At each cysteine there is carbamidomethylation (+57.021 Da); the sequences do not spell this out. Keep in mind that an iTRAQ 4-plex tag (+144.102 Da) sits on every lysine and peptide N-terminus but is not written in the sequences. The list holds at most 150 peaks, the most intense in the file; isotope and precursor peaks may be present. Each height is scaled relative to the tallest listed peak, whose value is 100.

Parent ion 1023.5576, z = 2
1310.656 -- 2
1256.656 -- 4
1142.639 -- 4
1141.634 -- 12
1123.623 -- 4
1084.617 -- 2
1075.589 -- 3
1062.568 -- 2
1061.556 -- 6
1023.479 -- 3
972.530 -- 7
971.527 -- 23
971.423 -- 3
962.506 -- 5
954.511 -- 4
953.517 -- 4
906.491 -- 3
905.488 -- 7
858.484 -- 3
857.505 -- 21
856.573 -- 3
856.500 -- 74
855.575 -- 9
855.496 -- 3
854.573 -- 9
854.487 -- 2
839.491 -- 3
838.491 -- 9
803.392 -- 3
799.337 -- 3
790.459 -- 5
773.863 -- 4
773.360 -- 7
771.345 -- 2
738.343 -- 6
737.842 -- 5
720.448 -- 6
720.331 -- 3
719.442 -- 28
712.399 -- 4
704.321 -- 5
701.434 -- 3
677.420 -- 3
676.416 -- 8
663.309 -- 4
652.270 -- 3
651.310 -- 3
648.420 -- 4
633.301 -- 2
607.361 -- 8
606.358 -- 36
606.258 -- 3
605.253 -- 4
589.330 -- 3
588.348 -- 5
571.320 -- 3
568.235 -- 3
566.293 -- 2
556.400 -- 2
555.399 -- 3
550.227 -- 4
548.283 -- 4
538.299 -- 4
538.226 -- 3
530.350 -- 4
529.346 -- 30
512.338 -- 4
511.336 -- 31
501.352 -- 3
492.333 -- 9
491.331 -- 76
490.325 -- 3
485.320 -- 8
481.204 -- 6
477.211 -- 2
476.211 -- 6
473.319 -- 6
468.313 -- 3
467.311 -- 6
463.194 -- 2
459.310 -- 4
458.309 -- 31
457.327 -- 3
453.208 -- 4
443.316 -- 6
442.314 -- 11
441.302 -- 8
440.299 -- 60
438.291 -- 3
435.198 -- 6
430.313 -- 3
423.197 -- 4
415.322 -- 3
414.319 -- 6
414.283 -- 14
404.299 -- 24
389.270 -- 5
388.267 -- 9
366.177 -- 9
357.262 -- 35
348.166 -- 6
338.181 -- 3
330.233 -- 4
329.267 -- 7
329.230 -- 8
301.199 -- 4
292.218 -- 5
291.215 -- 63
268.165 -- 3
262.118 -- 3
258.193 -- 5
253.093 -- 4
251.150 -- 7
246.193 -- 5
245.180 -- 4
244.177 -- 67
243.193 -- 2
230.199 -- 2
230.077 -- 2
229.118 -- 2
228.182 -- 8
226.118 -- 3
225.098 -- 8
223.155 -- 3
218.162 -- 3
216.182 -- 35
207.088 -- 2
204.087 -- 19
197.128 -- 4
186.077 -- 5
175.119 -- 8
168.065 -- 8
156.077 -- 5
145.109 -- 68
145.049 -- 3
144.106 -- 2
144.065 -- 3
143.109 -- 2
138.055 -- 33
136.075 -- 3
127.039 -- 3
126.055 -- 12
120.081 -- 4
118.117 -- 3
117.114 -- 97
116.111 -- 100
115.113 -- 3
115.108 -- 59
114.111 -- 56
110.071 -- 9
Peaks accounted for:
| m/z | ion |
|---|---|
| 291.22 | y1 +K |
| 404.30 | y2 +L |
| 491.33 | y3 +S |
| 606.36 | y4 +D |
| 719.44 | y5 +L |
| 856.50 | y6 +H |
| 971.53 | y7 +N[Deamidated] |
| 1084.62 | y8 +L |
| 1141.63 | y9 +G |
| 571.32 | y9(2+) |
| 1256.66 | y10 +D |
| 244.18 | b1 +V |
| 357.26 | b2 +I |
| 458.31 | b3 +T |
| 529.35 | b4 +A |
| 676.42 | b5 +F |
| 790.46 | b6 +N |
| 905.49 | b7 +D |
| 962.51 | b8 +G |
| 1075.59 | b9 +L |
| 473.32 | y3-H2O |
| 588.35 | y4-H2O |
| 589.33 | y4-NH3 |
| 701.43 | y5-H2O |
| 838.49 | y6-H2O |
| 953.52 | y7-H2O |
| 1123.62 | y9-H2O |
| 440.30 | b3-H2O |
| 511.34 | b4-H2O |
| 1310.66 | b11-NH3 |
| 216.18 | a1 |
| 329.27 | a2 |
| 430.31 | a3 |
| 501.35 | a4 |
| 648.42 | a5 |
| 223.16 | HL-CO internal |
| 225.10 | N[Deamidated]H-CO internal |
| 229.12 | LN[Deamidated] internal |
| 230.08 | ND internal |
| 251.15 | HL internal |
| 253.09 | N[Deamidated]H internal |
| 262.12 | FN internal |
| 366.18 | LN[Deamidated]H internal |
| 423.20 | GLN[Deamidated]H internal |
| 453.21 | HLDS internal |
| 481.20 | N[Deamidated]HLD internal |
| 110.07 | immonium H |
| 120.08 | immonium F |
| 145.11 | whole tag |
| 114.11 | reporter |
| 115.11 | reporter |
| 115.11 | reporter |
| 116.11 | reporter |
| 117.11 | reporter |
| 118.12 | reporter 13C |
| 245.18 | b1 13C |
| 292.22 | y1 13C |
| 441.30 | b3-H2O 13C |
| 459.31 | b3 13C |
| 492.33 | y3 13C |
| 512.34 | b4-H2O 13C |
| 530.35 | b4 13C |
| 607.36 | y4 13C |
| 677.42 | b5 13C |
| 720.45 | y5 13C |
| 839.49 | y6-H2O 13C |
| 857.51 | y6 13C |
| 906.49 | b7 13C |
| 972.53 | y7 13C |
| 1142.64 | y9 13C |
Call: VITAFNDGLN[Deamidated]HLDSLK (very strong, 99%)
Modified residues: deamidation on N10 | Theoretical neutral mass: 2045.1037 Da | Precursor mass error: -1.5 ppm | Backbone bonds with an ion: 15 of 15 | Observed mass: 2045.101 Da | Residues whose order the peaks leave open: none

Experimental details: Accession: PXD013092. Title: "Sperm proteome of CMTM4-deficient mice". Sample: Mus musculus. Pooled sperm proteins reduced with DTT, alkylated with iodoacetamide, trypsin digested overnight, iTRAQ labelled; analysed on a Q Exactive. Recorded for this sample: material: sperm; itraq mix: Cmtm4 knockout and wild type. The digest was prepared with trypsin. MS used: Q Exactive.